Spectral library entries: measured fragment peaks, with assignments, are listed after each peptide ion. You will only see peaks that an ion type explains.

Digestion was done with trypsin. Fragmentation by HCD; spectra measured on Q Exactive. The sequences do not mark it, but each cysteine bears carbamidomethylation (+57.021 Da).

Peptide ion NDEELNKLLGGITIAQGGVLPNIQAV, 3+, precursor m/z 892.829
- 187.145 (0.117) <internal IT-CO>
- 189.124 (0.248) <y2>
- 200.104 (0.119) <internal AQ>
- 212.104 (0.454) <internal PN>
- 215.140 (0.124) <internal IT>
- 230.078 (0.137) <b2>
- 242.151 (0.167) <internal IQ>
- 299.173 (0.267) <y3-H2O>
- 300.157 (0.098) <y3-NH3>
- 313.188 (0.110) <internal IAQ>
- 317.184 (0.179) <y3>
- 325.189 (0.464) <internal LPN>
- 359.122 (0.095) <b3>
- 424.258 (0.108) <internal VLPN>
- 438.273 (0.104) <internal LPNI>
- 453.248 (0.573) <internal PNIQ>
- 488.165 (0.192) <b4>
- 524.286 (0.356) <internal PNIQA>
- 601.251 (0.146) <b5>
- 624.339 (0.095) <y6-NH3>
- 641.366 (1.000) <y6>
- 648.846 (0.130) <b12^2>
- 690.366 (0.676) <b13-H2O^2>
- 699.371 (0.349) <b13^2>
- 715.293 (0.092) <b6>
- 746.908 (0.228) <b14-H2O^2>
- 754.450 (0.304) <y7>
- 791.433 (0.100) <b15^2>
- 843.388 (0.097) <b7>
- 883.973 (0.165) <b17^2>
- 884.474 (0.212) <b17^2 iso1>
- 956.472 (0.288) <b8>
- 967.564 (0.149) <y10>
- 1069.558 (0.516) <b9>
- 1296.687 (0.432) <b12>
- 1379.725 (0.161) <b13-H2O>
- 1397.733 (0.152) <b13>
- 1510.820 (0.148) <b14>
How sure: 99%